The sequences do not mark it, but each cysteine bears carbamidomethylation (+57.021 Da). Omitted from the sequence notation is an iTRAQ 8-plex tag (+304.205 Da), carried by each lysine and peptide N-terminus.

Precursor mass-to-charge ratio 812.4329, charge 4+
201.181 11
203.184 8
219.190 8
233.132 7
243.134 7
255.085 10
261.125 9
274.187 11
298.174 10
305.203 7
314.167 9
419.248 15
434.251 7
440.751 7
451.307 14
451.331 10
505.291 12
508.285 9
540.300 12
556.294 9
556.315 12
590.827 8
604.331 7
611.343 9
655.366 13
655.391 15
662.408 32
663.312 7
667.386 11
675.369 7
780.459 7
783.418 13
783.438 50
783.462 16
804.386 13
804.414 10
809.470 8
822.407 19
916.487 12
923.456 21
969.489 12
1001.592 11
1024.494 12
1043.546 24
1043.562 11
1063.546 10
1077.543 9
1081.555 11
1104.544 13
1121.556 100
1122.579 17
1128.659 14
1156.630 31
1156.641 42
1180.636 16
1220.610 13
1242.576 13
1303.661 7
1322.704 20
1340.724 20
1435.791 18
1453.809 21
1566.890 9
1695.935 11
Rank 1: NHVQPYIPSILEALM[+15.9949]VPTSQGFTEVR
Conf.: 0.99
Modifications: oxidation on M15; Chemical formula: C139[13C]7H232N37[15N]O43S; Share of listed intensity explained: 44%; Bond coverage: 13 of 25; From protein: Protein Niban 2 (Niban2, Q8R1F1); Residues: 337-362
Fragment matches: 243.134 (internal-LE); 261.125 (internal-PY); 274.187 (y2); 298.174 (internal-IPS); 440.751 (b5++); 540.300 (internal-PSILE); 556.315 (b2); 611.343 (internal-PSILEA); 783.438 (b4); 923.456 (y8); 1024.494 (y9); 1043.562 (b6); 1121.556 (y10); 1156.641 (b7); 1303.661 (y12-CH4SO); 1322.704 (b9-H2O); 1340.724 (b9); 1435.791 (b10-H2O); 1453.809 (b10); 1566.890 (b11); 1695.935 (b12)

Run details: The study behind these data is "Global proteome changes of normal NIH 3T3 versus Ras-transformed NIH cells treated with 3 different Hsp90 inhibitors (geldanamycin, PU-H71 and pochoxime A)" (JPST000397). The sample was obtained from Mus musculus. Sample conditions: material: cultured fibroblast cells; time: 24 h treatment; medium: DMEM with 10% fetal bovine serum; mixed in run: normal NIH-3T3 and Ras-transformed NIH-3T3 cells treated with vehicle (DMSO), geldanamycin, PU-H71 or pochoxime A. Cleaved with trypsin. Which instrument? TripleTOF 5600.